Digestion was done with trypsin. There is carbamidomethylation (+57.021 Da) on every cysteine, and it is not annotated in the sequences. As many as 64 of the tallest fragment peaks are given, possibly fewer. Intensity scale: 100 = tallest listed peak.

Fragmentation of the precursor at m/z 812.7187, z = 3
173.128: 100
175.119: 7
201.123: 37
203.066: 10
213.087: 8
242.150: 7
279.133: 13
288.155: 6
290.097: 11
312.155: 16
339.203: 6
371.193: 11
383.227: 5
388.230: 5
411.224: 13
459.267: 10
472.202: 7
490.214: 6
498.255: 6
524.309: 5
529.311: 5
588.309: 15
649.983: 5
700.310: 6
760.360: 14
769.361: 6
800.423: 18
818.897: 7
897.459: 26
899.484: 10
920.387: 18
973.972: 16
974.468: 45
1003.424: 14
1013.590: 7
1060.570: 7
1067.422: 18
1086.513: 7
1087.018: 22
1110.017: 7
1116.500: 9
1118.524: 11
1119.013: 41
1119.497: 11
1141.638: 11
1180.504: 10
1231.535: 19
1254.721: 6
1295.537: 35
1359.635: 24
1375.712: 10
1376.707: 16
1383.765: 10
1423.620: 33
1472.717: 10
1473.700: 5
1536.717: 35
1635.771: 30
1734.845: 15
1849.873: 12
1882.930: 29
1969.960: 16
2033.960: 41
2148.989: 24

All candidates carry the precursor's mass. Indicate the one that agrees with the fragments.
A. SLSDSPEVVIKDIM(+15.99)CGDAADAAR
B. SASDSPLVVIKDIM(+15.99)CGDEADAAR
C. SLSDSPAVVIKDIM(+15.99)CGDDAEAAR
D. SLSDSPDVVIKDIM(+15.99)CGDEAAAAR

Answer: D
Counting the matched b and y ions gives 9 for A, 1 for B, 9 for C and 21 for D.

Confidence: 0.99
Fragment annotation: a2 at 173.13, y1 at 175.12, b2 at 201.12, int. SD at 203.07, int. PD at 213.09, b3 at 288.16, int. SDS at 290.10, int. PDV at 312.16, y4 at 388.23, int. PDVV at 411.22, y5 at 459.27, b5-H2O at 472.20, b5 at 490.21, int. PDVVI at 524.31, y6 at 588.31, y8 at 760.36, y9 at 920.39, y18++ at 973.97, y10-CH4SO at 1003.42, y10 at 1067.42, y21-CH4SO++ at 1086.51, y21++ at 1118.52, y11 at 1180.50, y12-CH4SO at 1231.54, y12 at 1295.54, y13-CH4SO at 1359.64, y13 at 1423.62, y14-CH4SO at 1472.72, y14 at 1536.72, y15 at 1635.77, y16 at 1734.85, y17 at 1849.87, y18-CH4SO at 1882.93, y19-CH4SO at 1969.96, y19 at 2033.96, y20 at 2148.99